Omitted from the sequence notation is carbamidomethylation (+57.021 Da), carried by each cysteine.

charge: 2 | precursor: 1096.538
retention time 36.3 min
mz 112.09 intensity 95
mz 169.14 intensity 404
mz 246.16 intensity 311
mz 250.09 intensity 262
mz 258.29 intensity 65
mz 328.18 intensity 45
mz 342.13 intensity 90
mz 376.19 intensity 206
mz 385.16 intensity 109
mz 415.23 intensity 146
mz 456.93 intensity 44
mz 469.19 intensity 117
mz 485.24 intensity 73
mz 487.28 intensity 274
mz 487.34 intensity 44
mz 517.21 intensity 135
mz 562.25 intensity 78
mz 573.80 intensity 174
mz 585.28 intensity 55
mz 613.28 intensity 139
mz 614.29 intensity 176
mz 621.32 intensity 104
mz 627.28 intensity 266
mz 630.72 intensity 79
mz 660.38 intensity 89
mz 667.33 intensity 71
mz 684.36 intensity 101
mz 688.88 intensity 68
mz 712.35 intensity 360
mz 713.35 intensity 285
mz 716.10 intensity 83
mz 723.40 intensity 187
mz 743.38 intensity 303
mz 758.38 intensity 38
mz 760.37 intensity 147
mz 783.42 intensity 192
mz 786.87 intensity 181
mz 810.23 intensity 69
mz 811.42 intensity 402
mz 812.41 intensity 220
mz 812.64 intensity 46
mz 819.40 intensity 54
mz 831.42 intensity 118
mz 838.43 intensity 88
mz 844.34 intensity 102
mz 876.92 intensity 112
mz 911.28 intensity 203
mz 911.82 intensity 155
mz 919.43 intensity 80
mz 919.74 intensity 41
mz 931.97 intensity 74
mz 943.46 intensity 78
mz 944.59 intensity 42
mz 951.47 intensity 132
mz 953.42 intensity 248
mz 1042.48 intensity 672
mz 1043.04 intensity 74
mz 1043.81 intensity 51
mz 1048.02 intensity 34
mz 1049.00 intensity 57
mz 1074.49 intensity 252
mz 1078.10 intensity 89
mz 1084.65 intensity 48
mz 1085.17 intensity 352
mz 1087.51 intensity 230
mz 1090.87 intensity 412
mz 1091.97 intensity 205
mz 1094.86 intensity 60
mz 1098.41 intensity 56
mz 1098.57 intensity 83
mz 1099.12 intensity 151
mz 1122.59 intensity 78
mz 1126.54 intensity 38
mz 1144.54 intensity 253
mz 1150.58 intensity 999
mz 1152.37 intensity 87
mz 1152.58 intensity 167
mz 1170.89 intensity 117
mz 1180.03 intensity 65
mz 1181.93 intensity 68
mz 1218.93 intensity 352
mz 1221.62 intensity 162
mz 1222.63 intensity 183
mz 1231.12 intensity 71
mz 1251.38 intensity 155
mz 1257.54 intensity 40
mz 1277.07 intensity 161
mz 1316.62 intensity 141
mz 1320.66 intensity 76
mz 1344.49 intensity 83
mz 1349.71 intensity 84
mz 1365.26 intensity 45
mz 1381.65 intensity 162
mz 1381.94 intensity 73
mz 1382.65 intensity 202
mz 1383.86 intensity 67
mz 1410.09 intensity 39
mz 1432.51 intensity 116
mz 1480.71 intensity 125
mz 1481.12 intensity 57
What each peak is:
  112.09 imm(R-NH3)
  169.14 a2
  246.16 y2
  376.19 y3-NH3
  585.28 a6
  613.28 b6
  621.32 y5
  684.36 a7
  712.35 b7
  783.42 a8
  811.42 b8
  953.42 b9-H2O
  1042.48 b10
  1087.51 p-H2O^2
  1150.58 y10
  1221.62 y11
  1222.63 y11 M+1
  1381.65 y12
  1382.65 y12 M+1
  1480.71 y13
Likeliest peptide: VPADTEVVCAPPTAYIDFAR, strong
Molecular formula: C98H150N24O31S
Matched intensity: 36%
Bonds covered: 7 of 19
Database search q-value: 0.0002
Protein match: Triosephosphate isomerase (TPI1, P60174)
Protein positions: 34-53
Taxon: Homo sapiens

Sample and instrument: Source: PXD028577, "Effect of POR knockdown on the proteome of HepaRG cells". Organism: Homo sapiens. Experimental condition: strain: HepaRG; material: differentiated HepaRG cells; genotype: vector control. The enzyme used for digestion was trypsin. The data come from 6550 iFunnel Q-TOF LC/MS.